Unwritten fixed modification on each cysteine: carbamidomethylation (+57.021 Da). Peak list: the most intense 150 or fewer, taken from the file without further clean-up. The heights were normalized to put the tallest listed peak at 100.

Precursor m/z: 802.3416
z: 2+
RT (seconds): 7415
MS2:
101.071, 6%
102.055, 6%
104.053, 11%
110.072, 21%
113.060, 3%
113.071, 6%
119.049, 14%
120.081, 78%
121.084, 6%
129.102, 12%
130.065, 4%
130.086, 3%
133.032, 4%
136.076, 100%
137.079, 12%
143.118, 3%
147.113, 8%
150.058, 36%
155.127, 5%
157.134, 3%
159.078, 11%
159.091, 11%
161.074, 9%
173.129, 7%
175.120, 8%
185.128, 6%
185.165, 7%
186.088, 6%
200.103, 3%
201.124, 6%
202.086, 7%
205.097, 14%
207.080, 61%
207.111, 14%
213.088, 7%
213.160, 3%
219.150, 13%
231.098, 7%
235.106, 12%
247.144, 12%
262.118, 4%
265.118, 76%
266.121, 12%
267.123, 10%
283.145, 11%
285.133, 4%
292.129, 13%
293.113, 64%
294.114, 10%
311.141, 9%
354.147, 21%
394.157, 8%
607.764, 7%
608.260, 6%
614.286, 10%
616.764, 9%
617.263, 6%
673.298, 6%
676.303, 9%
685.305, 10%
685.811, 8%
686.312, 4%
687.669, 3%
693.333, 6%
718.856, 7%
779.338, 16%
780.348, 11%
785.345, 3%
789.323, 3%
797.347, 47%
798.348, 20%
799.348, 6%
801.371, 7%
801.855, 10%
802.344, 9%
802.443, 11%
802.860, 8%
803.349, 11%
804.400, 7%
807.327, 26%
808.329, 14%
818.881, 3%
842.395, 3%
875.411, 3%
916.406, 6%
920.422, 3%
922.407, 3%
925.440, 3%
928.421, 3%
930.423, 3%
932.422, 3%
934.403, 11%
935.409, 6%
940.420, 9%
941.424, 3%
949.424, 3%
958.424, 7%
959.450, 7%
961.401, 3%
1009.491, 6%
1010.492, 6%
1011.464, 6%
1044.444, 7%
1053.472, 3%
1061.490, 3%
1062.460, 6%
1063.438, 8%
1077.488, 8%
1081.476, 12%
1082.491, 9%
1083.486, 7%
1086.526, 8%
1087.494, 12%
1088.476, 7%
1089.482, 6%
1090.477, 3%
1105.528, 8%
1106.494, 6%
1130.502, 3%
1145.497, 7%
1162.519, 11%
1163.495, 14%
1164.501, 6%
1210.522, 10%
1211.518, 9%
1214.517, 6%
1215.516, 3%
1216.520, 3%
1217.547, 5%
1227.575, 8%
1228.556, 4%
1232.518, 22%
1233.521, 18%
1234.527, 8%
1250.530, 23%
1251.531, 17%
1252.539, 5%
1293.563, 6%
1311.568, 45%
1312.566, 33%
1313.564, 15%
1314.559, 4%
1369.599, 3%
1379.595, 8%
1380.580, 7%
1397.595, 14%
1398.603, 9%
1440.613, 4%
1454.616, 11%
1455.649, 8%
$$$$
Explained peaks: {"150.06": "y1+", "207.08": "y2+", "354.15": "y3+", "797.35": "y8+", "934.40": "y9+", "1081.48": "y10+", "1210.52": "y11+", "1311.57": "y12+", "1440.61": "y13+", "293.11": "b2+", "394.16": "b3+", "807.33": "b6+", "961.40": "b8+", "1062.46": "b9+", "1163.50": "b10+", "1250.53": "b11+", "1397.60": "b12+", "1454.62": "b13+", "779.34": "y8-H2O+", "916.41": "y9-H2O+", "1293.56": "y12-H2O+", "789.32": "b6-H2O+", "1044.44": "b9-H2O+", "1145.50": "b10-H2O+", "1232.52": "b11-H2O+", "616.76": "b11-H2O++", "1379.60": "b12-H2O+", "265.12": "a2+", "1369.60": "a12+", "802.34": "parent++", "205.10": "internal-FG", "207.11": "internal-SF-CO", "213.09": "internal-ET-H2O", "231.10": "internal-ET", "235.11": "internal-SF", "285.13": "internal-FH", "292.13": "internal-SFG", "102.06": "imm. E", "104.05": "imm. M", "110.07": "imm. H", "120.08": "imm. F", "136.08": "imm. Y", "121.08": "imm. F iso1", "137.08": "imm. Y iso1", "266.12": "a2+ iso1", "294.11": "b2+ iso1", "617.26": "b11-H2O++ iso1", "780.35": "y8-H2O+ iso1", "798.35": "y8+ iso1", "799.35": "y8+ iso2", "808.33": "b6+ iso1", "935.41": "y9+ iso1", "1164.50": "b10+ iso1", "1211.52": "y11+ iso1", "1233.52": "b11-H2O+ iso1", "1234.53": "b11-H2O+ iso2", "1251.53": "b11+ iso1", "1252.54": "b11+ iso2", "1312.57": "y12+ iso1", "1313.56": "y12+ iso2", "1314.56": "y12+ iso3", "1398.60": "b12+ iso1"}
Best hit: YETEFHPGTTSFGM
P(correct): 99%
Theoretical neutral mass: 1602.6661 Da
Precursor mass error: +1.6 ppm
Matched intensity: 66%
Cleavages seen: 12 of 13
Precursor neutral mass: 1602.669 Da

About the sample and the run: The specimen is from Homo sapiens. Sample conditions: material: FFPE prostate tissue; extract: whole cell protein extract; method: super-SILAC spike-in, SAX fractionation, Q Exactive. The fragments were produced by HCD.